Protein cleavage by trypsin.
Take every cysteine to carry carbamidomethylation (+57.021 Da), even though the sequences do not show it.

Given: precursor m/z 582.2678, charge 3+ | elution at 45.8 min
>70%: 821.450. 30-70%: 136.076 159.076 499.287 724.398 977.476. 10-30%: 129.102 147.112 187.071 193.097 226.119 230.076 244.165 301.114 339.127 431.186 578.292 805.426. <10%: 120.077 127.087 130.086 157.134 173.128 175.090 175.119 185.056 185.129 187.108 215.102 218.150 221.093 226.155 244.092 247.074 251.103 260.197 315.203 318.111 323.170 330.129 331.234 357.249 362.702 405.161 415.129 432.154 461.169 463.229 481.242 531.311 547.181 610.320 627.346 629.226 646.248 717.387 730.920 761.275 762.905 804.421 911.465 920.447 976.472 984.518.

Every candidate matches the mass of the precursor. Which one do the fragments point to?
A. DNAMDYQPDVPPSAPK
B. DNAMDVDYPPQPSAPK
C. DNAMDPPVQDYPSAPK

B = DNAMDVDYPPQPSAPK. Ion types: b and y; matched: 8 for A, 15 for B and 8 for C.

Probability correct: 0.99
Matched peaks:
129.102: y1-18
130.086: y1-17
136.076: imm Y
147.112: y1
159.076: internal SA
187.108: internal DV-28
215.102: internal DV
226.119: internal PQ
226.155: y2-18
230.076: b2
244.165: y2
247.074: internal MD
301.114: b3
315.203: y3
318.111: internal AMD
323.170: internal PPQ
330.129: internal DVD
362.702: y7^2+
415.129: b4-17
432.154: b4
461.169: internal MDVD
481.242: internal PQPSA
499.287: y5
547.181: b5
578.292: internal PPQPSA
610.320: y6-17
627.346: y6
629.226: b6-17
646.248: b6
724.398: y7
761.275: b7
804.421: y8-17
821.450: y8
984.518: y9